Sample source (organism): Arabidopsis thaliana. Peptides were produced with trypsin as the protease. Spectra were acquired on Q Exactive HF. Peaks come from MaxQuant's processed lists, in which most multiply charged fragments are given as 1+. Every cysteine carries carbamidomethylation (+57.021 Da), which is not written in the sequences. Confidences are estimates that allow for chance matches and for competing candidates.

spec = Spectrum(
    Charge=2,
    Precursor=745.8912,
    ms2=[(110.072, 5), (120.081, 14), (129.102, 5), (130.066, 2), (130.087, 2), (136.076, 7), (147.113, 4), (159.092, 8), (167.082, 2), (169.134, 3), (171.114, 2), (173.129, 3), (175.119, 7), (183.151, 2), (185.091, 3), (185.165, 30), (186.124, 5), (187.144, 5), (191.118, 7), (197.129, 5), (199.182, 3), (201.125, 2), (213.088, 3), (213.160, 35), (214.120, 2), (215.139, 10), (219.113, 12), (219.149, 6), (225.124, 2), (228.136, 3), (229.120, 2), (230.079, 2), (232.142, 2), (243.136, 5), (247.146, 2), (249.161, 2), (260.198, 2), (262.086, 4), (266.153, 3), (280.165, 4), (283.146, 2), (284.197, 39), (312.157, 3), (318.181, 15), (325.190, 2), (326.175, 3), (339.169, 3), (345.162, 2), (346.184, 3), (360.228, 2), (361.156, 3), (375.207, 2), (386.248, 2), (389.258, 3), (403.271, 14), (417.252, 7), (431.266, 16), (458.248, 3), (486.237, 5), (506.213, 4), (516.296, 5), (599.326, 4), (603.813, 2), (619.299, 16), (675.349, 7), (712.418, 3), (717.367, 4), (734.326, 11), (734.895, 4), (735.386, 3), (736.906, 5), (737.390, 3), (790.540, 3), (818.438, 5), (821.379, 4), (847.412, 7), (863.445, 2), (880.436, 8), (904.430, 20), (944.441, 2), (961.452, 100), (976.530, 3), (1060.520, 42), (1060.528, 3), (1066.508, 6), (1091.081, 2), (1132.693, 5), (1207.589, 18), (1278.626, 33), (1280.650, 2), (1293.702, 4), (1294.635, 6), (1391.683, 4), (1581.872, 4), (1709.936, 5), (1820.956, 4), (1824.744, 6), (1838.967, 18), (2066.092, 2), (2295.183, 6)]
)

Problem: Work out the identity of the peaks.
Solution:
  175.119 y1
  232.142 y2
  346.184 y3
  506.213 y4
  619.299 y5
  734.326 y6
  847.412 y7
  904.430 y8
  961.452 y9
  1060.520 y10
  1207.589 y11
  1278.626 y12
  213.160 b2
  284.197 b3
  431.266 b4
  185.165 a2
  403.271 a4
  171.114 int(VA)
  191.118 int(AF-CO)
  201.125 int(LD-CO)
  214.120 int(VGG)
  219.113 int(AF)
  219.149 int(FV-CO)
  228.136 int(GGL)
  229.120 int(LD)
  247.146 int(FV)
  318.181 int(VAF)
  417.252 int(VAFV)
  120.081 imm F

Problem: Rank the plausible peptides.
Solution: IVAFVGGLDLCNGR, high

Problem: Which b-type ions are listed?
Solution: b2, b3 and b4.